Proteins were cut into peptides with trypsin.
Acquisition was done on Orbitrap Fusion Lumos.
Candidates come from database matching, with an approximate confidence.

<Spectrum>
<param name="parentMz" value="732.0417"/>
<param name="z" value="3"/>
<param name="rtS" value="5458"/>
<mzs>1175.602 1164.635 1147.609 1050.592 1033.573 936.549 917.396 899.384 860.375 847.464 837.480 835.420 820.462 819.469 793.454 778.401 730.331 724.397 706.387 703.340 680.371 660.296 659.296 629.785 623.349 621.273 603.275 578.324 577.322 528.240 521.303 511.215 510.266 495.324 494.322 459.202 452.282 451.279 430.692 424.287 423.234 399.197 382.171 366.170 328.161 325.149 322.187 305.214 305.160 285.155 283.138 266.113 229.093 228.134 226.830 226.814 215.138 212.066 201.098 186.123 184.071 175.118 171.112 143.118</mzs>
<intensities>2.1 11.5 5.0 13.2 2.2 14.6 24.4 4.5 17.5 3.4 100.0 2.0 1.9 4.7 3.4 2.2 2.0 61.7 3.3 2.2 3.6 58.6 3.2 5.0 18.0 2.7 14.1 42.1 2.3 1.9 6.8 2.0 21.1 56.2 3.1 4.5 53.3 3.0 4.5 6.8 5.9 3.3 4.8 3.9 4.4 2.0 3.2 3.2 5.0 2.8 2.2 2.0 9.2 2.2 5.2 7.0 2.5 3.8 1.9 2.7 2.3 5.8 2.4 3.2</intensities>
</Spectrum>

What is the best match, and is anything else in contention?
1) [TMTpro]-FC[Trioxidation]GAEGLNNVITLSTFR 0.90

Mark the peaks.
y7 837.480, y6 724.397, b3 660.296, b1 452.282, b6 917.396, y4 510.266, y5 623.349, b5 860.375, y8 936.549, b2 603.275, y9 1050.592, y10 1164.635, internal NN 229.093, a1 424.287, y3 423.234, y1 175.118, y10-NH3 1147.609, y2-NH3 305.160, y7-H2O 819.469, b6-H2O 899.384, internal NNV 328.161, y6-H2O 706.387, internal GLNN 399.197, tag ion 305.214, internal GL-CO 143.118, y2 322.187, internal GLN 285.155, internal IT 215.138, internal GL 171.112, y9-NH3 1033.573, internal LN 228.134, internal NN-CO 201.098, y7-NH3 820.462

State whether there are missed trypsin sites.
No site was missed.

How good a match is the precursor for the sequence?
The calculated m/z comes out at 732.0426, for an error of -1.3 ppm.

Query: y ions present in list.
y1, y2, y3, y4, y5, y6, y7, y8, y9 and y10.

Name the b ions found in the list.
b1, b2, b3, b5 and b6.